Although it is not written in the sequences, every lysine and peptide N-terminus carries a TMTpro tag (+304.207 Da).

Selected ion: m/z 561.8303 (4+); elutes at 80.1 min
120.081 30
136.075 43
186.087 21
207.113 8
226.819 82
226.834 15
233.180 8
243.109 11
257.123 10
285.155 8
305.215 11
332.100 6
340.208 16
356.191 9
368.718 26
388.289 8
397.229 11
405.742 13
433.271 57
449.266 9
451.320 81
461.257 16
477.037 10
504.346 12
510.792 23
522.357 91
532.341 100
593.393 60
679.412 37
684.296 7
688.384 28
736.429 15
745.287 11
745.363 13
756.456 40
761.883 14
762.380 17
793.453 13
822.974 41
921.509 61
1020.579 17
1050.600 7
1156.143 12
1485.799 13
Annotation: 451.320 is y1; 522.357 is y2; 593.393 is y3; 756.456 is y4; 433.271 is b1; 532.341 is b2; 679.412 is b3; 736.429 is b4; 793.453 is b5; 921.509 is b6; 1020.579 is b7; 504.346 is a2; 186.087 is internal GQ; 243.109 is internal GGQ; 257.123 is internal GQA; 285.155 is internal GQV; 356.191 is internal VGQA; 120.081 is imm F; 136.075 is imm Y; 305.215 is intact tag
Top hit: QVFGGQVVGQALYAAK, 99%
Chemical formula: C91[13C]14H168N22[15N]4O27
Monoisotopic mass: 2243.2923 Da
Error: -0.1 ppm
Bond coverage: 11 of 15
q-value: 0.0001
Observed mass: 2243.292 Da
Order not fixed by the main ion series: V8-L12

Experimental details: Protease: trypsin. The mass spectrometer used for acquisition was Orbitrap Fusion Lumos.